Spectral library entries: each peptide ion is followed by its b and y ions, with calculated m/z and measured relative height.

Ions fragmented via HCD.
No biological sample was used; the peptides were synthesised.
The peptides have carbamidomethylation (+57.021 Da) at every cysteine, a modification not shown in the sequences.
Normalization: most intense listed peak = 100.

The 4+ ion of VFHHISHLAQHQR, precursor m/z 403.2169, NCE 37
175.119; 31% [y1]
212.120; 16% [b5(3+)]
220.622; 12% [y3(2+)]
297.163; 2% [y7(3+)]
303.178; 29% [y2]
320.170; 19% [y5(2+)]
376.712; 6% [y6(2+)]
384.203; 14% [b3]
409.555; 2% [y10(3+)]
440.236; 40% [y3]
445.241; 11% [y7(2+)]
455.241; 2% [y11(3+)]
488.757; 7% [y8(2+)]
521.262; 5% [b4]
545.299; 5% [y9(2+)]
568.295; 40% [y4]
613.829; 8% [y10(2+)]
639.332; 100% [y5]
752.416; 45% [y6]
889.475; 10% [y7]
976.507; 39% [y8]
1089.591; 5% [y9]

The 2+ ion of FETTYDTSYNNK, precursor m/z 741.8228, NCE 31
147.113; 10% [y1]
261.156; 17% [y2]
277.118; 100% [b2]
375.199; 34% [y3]
378.166; 14% [b3]
479.214; 3% [b4]
502.720; 3% [y8(2+)]
538.262; 22% [y4]
625.294; 19% [y5]
726.342; 34% [y6]
841.369; 45% [y7]
1004.432; 44% [y8]
1105.480; 25% [y9]
1206.527; 35% [y10]
1335.570; 4% [y11]

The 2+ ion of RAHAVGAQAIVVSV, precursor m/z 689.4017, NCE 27
118.086; 1% [y1]
205.118; 12% [y2]
228.146; 1% [b2]
304.187; 6% [y3]
365.204; 1% [b3]
396.217; 9% [b8(2+)]
403.255; 3% [y4]
431.736; 88% [b9(2+)]
436.242; 2% [b4]
488.278; 100% [b10(2+)]
535.310; 3% [b5]
537.812; 92% [b11(2+)]
587.346; 24% [b12(2+)]
592.331; 1% [b6]
630.862; 10% [b13(2+)]
663.369; 2% [b7]
791.427; 3% [b8]
862.464; 9% [b9]
975.548; 16% [b10]
1074.617; 17% [b11]
1173.685; 5% [b12]

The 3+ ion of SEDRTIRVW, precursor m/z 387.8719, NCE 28
205.097; 4% [y1]
217.082; 5% [b2]
244.609; 1% [b4(2+)]
304.166; 2% [y2]
415.753; 16% [y6(2+)]
429.725; 6% [b7(2+)]
460.267; 7% [y3]
473.267; 100% [y7(2+)]
479.259; 1% [b8(2+)]
537.788; 76% [y8(2+)]
573.351; 4% [y4]
589.258; 2% [b5]
674.398; 4% [y5]

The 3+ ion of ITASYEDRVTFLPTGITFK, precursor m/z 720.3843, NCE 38
147.113; 70% [y1]
215.139; 62% [b2]
294.181; 83% [y2]
373.208; 5% [b4]
382.221; 11% [y7(2+)]
395.229; 95% [y3]
508.313; 11% [y4]
565.334; 35% [y5]
666.382; 19% [y6]
690.406; 10% [y12(2+)]
747.919; 6% [y13(2+)]
763.435; 100% [y7]
812.441; 5% [y14(2+)]
876.519; 12% [y8]
893.972; 5% [y15(2+)]
936.442; 5% [b8]
937.488; 14% [y16(2+)]
973.007; 19% [y17(2+)]
1023.531; 18% [y18(2+)]
1035.510; 2% [b9]
1124.635; 6% [y10]
1136.558; 8% [b10]
1283.627; 35% [b11]
1651.833; 4% [b15]